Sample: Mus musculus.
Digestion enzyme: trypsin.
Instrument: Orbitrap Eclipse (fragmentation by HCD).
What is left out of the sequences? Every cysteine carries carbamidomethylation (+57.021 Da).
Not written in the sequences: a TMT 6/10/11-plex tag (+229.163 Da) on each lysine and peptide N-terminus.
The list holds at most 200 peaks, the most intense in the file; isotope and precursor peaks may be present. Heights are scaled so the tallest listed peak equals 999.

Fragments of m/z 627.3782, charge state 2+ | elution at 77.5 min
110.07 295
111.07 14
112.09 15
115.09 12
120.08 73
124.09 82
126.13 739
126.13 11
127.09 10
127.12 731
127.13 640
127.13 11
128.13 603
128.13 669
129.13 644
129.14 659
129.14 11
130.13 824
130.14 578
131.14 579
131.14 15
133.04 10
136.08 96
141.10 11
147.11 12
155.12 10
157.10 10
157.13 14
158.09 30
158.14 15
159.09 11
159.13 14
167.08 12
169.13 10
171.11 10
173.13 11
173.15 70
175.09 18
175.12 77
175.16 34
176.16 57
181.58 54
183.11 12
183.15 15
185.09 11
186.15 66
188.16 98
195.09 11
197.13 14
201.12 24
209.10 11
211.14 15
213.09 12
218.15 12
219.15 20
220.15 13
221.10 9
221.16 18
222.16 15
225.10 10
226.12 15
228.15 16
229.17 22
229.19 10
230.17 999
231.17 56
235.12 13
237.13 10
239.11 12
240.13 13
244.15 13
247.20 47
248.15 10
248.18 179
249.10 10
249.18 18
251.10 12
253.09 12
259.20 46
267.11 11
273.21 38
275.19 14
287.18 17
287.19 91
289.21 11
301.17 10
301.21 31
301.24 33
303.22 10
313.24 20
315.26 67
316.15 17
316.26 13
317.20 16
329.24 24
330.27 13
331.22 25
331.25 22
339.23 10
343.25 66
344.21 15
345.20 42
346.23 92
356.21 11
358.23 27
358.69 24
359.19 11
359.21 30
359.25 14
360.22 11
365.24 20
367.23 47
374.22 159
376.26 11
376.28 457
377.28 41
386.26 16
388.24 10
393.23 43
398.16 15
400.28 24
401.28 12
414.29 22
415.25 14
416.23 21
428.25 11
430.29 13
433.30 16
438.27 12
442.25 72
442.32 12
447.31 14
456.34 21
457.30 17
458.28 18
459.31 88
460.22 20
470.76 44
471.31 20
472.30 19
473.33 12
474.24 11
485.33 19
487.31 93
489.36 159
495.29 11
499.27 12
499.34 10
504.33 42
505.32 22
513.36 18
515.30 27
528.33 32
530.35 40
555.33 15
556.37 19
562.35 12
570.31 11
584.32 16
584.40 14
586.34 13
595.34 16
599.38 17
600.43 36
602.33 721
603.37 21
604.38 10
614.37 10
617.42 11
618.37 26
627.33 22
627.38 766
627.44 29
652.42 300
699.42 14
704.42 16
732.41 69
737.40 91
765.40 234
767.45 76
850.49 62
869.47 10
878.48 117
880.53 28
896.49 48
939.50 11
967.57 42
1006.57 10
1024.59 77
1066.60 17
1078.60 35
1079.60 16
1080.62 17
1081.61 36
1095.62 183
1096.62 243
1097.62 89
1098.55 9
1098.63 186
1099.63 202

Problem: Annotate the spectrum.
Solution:
376.28 y1
489.36 y2
652.42 y3
767.45 y4
880.53 y5
967.57 y6
287.19 b1
374.22 b2
487.31 b3
602.33 b4
765.40 b5
878.48 b6
359.25 y1-NH3
356.21 b2-H2O
584.32 b4-H2O
259.20 a1
346.23 a2
459.31 a3
737.40 a5
850.49 a6
618.37 precursor-H2O 2+
627.38 precursor 2+
316.15 SLD internal
136.08 Y immonium
230.17 tag ion
126.13 tag reporter
126.13 tag reporter
127.12 tag reporter
127.13 tag reporter
127.13 tag reporter
128.13 tag reporter
128.13 tag reporter
129.13 tag reporter
129.14 tag reporter
129.14 tag reporter
130.13 tag reporter
130.14 tag reporter
131.14 tag reporter
131.14 tag reporter
231.17 tag ion isotope
377.28 y1 isotope

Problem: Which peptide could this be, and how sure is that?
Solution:
#1 GSLDYLK (prob. 99%)